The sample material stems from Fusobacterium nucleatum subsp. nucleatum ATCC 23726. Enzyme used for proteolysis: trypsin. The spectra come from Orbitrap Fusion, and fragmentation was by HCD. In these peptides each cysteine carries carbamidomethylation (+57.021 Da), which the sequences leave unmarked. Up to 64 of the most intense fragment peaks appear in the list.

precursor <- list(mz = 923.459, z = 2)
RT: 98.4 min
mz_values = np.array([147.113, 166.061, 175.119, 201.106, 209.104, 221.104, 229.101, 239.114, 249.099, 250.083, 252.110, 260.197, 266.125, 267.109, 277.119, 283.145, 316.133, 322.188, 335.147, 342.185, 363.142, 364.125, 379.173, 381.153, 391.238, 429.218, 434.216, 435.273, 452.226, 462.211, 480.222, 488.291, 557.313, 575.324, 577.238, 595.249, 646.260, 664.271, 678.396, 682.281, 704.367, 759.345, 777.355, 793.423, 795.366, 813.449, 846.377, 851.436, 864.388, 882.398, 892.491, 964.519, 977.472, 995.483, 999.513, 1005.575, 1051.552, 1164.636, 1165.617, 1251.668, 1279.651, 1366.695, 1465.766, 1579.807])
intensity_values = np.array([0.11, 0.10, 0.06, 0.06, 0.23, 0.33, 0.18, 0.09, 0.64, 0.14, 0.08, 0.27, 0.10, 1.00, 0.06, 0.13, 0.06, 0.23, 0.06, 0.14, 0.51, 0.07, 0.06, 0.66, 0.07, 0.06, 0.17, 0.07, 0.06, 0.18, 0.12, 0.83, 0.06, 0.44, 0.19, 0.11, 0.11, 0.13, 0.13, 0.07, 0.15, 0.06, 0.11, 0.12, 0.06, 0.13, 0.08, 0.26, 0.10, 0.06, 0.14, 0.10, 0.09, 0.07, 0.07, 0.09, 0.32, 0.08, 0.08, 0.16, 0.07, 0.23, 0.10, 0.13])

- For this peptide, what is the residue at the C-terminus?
  Lysine, symbol K.

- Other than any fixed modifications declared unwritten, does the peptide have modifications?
  None to report.

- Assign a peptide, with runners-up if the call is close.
  EHNVDSISLFESPMLK (99%)

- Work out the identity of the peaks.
  147.11 (y1); 201.11 (int PM-CO); 229.10 (int PM); 239.11 (a2); 249.10 (b2-H2O); 252.11 (int HN); 260.20 (y2); 267.11 (b2); 277.12 (int FE); 316.13 (int SPM); 342.19 (int PML); 363.14 (b3-H2O); 364.13 (b3-NH3); 381.15 (b3); 391.24 (y3); 429.22 (int SPML); 452.23 (a4); 462.21 (b4-H2O); 480.22 (b4); 488.29 (y4); 557.31 (y5-H2O); 575.32 (y5); 577.24 (b5-H2O); 595.25 (b5); 664.27 (b6-H2O); 682.28 (b6); 704.37 (y6); 777.36 (b7-H2O); 795.37 (b7); 851.44 (y7); 864.39 (b8-H2O); 882.40 (b8); 964.52 (y8); 977.47 (b9-H2O); 995.48 (b9); 1051.55 (y9); 1164.64 (y10); 1251.67 (y11); 1366.70 (y12); 1465.77 (y13); 1579.81 (y14)
Probable second peptide in the scan: FYEENCLVDQIYVR (2+), giving 175.12 (y1); 678.40 (y5); 793.42 (y6); 892.49 (y7); 1005.58 (y8); 1279.65 (y10)